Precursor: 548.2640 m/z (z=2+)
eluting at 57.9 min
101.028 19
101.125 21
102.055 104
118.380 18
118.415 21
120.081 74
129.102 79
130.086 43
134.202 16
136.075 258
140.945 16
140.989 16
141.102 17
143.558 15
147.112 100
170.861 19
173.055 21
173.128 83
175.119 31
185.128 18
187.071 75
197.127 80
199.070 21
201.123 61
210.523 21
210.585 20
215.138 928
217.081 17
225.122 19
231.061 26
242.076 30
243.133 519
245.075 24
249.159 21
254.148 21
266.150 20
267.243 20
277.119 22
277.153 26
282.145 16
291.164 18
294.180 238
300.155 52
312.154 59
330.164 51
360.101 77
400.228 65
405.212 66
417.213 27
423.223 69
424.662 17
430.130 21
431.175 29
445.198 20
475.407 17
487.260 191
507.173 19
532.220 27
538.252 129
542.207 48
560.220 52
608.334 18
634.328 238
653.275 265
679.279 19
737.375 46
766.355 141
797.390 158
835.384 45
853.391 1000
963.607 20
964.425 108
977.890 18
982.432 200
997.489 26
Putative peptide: LESIDDEFK - very high, 99%
Modifications: none
Formula: C48H74N10O19
Theoretical neutral mass: 1094.5132 Da
Error: +0.3 ppm
Share of listed intensity explained: 71%
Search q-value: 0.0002
Protein's organism: Marchantia polymorpha
Order taken from the database: none
Assignments: immonium E (102.055) | immonium F (120.081) | y1-H2O (129.102) | y1-NH3 (130.086) | y1 (147.112) | internal SI-CO (173.128) | internal ES-H2O (199.070) | internal SI (201.123) | a2 (215.138) | internal ES (217.081) | b2-H2O (225.122) | internal DD (231.061) | b2 (243.133) | internal DE (245.075) | internal EF (277.119) | y2-NH3 (277.153) | y2 (294.180) | b3-H2O (312.154) | b3 (330.164) | internal DDE (360.101) | y3-H2O (405.212) | y3 (423.223) | internal SIDD (431.175) | internal DDEF (507.173) | y4 (538.252) | y5 (653.275) | y6 (766.355) | y7-H2O (835.384) | y7 (853.391) | y8-H2O (964.425) | y8 (982.432)

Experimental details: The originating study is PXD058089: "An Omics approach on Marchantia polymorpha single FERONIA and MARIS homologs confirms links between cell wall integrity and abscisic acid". The material is from Marchantia polymorpha. The enzyme used for digestion was trypsin. For these measurements the instrument was Q Exactive Plus and fragmentation was done by HCD.